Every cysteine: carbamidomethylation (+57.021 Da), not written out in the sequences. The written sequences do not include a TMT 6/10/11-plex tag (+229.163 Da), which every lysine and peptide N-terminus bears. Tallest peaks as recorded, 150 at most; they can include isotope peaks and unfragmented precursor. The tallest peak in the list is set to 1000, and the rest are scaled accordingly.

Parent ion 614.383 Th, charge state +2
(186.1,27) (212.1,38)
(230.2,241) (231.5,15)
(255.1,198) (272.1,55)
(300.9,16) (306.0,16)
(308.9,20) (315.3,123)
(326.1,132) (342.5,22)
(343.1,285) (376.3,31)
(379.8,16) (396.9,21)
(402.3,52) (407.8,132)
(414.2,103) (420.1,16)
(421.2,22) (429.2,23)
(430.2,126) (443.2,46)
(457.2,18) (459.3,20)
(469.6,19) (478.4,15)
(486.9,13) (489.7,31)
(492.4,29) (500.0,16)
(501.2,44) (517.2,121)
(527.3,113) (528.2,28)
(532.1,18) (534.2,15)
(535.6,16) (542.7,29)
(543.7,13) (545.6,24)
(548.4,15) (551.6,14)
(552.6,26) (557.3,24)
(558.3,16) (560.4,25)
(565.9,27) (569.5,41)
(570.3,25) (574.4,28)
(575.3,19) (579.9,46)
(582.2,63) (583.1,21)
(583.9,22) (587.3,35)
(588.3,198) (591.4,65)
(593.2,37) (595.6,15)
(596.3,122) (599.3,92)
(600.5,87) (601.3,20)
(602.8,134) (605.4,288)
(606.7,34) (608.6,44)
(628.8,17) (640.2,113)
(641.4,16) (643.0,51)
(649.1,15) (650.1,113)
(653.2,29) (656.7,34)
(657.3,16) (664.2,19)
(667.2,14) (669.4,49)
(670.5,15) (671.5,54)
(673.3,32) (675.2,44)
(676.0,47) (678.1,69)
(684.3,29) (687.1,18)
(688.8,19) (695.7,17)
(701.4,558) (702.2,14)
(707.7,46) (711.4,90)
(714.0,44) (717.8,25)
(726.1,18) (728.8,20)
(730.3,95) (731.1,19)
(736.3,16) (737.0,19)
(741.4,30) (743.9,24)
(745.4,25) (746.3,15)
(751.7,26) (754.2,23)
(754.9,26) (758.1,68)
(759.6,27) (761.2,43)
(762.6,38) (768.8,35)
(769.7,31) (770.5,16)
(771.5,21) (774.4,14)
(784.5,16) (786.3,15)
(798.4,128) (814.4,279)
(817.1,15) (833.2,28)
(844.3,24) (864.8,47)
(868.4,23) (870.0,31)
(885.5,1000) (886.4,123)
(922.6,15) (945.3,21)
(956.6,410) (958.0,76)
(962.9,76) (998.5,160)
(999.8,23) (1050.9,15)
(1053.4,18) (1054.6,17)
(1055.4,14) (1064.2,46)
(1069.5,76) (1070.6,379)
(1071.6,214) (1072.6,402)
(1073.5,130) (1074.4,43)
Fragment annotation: 272.1 -> y2 +PR; 414.2 -> y4 +AA; 527.3 -> y5 +I; 711.4 -> y7 +AI; 798.4 -> y8 +S; 430.2 -> b2 +LS; 517.2 -> b3 +S; 588.3 -> b4 +A; 701.4 -> b5 +I; 814.4 -> b6 +I; 956.6 -> b8 +AA; 255.1 -> y2-NH3; 326.1 -> y3-NH3; 570.3 -> b4-H2O; 315.3 -> a1; 402.3 -> a2; 343.1 -> y3 or b1; 885.5 -> y9 or b7; 605.4 -> precursor-H2O(2+); 528.2 -> y5 isotope; 702.2 -> b5 isotope
Call: LSSAIIAAPR
P(correct): 99%
Modified residues: only the fixed ones | Monoisotopic mass: 1226.7550 Da | From protein: Neurocan core protein (NCAN, O14594) | Location: 184-193 | Taxon: Homo sapiens | Observed mass: 1226.751 Da

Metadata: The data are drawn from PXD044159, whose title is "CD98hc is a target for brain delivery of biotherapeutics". The sample was sourced from Homo sapiens. The peptides result from digestion with trypsin. The measurements used Orbitrap Fusion as the mass spectrometer and CID for fragmentation. Low-resolution MS/MS; allow 0.5 m/z on fragment masses.